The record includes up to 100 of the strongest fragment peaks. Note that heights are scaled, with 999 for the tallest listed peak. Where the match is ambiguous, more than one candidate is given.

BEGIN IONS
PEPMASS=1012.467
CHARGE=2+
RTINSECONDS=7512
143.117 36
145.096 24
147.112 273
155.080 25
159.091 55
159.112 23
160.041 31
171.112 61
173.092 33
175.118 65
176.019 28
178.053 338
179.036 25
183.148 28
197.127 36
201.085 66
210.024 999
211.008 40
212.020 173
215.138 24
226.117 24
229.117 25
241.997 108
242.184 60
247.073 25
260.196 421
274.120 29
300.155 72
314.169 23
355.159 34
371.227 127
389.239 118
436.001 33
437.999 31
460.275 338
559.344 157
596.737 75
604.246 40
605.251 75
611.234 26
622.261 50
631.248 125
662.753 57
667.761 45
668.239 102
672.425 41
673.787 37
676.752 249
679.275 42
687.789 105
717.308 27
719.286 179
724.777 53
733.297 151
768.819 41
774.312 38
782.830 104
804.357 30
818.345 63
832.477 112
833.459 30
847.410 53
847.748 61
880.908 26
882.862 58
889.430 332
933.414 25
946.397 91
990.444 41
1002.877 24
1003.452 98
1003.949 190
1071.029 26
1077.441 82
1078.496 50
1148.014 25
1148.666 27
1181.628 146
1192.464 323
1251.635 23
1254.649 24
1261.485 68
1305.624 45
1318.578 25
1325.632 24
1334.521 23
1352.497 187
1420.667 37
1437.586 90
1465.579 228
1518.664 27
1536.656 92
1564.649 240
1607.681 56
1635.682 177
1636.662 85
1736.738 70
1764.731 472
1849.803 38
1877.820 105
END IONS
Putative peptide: MDNSRDLNMDC(+57.02)IVAEIK - 99%
Modified residues: carbamidomethylation on C11 | Monoisotopic mass: 2022.9173 Da | Share of listed intensity explained: 59% | Cleavages seen: 11 of 16 | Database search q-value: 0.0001
Fragment annotation: y1 = 147.112; y2 = 260.196; y3 = 389.239; y4 = 460.275; y5 = 559.344; y6 = 672.425; y12 = 1420.667; y15^2+ = 889.430; b2 = 247.073; b5 = 604.246; b8 = 946.397; b9 = 1077.441; b10 = 1192.464; b10^2+ = 596.737; b11 = 1352.497; b11^2+ = 676.752; b12 = 1465.579; b12^2+ = 733.297; b13 = 1564.649; b13^2+ = 782.830; b14 = 1635.682; b14^2+ = 818.345; b15 = 1764.731; b15^2+ = 882.862; b16 = 1877.820; y2-H2O = 242.184; y3-H2O = 371.227; y15-NH3^2+ = 880.908; b11-NH3^2+ = 668.239; b12-NH3^2+ = 724.777; b13-NH3^2+ = 774.312; a12 = 1437.586; a13 = 1536.656; a14 = 1607.681; a15 = 1736.738; precursor-H2O^2+ = 1003.452; precursor-NH3^2+ = 1003.949; int. VA-CO = 143.117; int. VA = 171.112; int. AE-CO = 173.092; int. AE = 201.085; int. DL = 229.117; int. C(+57.02)I = 274.120; int. VAE = 300.155; int. AEI = 314.169

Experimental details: Species listed for the study: Homo sapiens and Mus musculus. The proteins underwent trypsin digestion. Acquisition was done on Q Exactive.